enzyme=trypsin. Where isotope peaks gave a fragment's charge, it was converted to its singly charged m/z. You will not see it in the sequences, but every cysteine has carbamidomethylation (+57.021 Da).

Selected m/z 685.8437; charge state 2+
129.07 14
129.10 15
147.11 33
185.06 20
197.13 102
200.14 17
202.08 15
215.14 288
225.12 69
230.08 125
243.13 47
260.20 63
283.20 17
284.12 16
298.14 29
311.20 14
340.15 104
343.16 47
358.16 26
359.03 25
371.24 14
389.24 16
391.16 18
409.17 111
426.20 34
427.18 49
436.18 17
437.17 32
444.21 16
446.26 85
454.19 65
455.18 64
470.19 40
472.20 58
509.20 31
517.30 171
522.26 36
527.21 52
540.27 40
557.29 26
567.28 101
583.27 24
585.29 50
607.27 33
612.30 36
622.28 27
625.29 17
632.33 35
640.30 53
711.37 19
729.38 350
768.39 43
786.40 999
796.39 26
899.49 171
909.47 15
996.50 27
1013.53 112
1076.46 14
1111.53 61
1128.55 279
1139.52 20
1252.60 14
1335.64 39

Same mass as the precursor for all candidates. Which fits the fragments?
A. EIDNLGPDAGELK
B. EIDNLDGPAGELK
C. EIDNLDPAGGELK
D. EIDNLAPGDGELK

It is A, EIDNLGPDAGELK. The matched b and y ions number 15 for A, 13 for B, 12 for C and 12 for D.

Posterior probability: 99%
Fragment assignments: 147.11: y1; 260.20: y2; 389.24: y3; 446.26: y4; 517.30: y5; 632.33: y6; 729.38: y7; 786.40: y8; 899.49: y9; 1013.53: y10; 1128.55: y11; 243.13: b2; 358.16: b3; 472.20: b4; 585.29: b5; 129.10: y1-H2O; 711.37: y7-H2O; 768.39: y8-H2O; 996.50: y10-NH3; 1111.53: y11-NH3; 225.12: b2-H2O; 340.15: b3-H2O; 454.19: b4-H2O; 455.18: b4-NH3; 567.28: b5-H2O; 625.29: b6-NH3; 215.14: a2; 444.21: a4; 557.29: a5; 129.07: int(AG); 202.08: int(DN-CO); 230.08: int(DN); 284.12: int(PDA); 343.16: int(IDN); 470.19: int(PDAGE); 583.27: int(PDAGEL)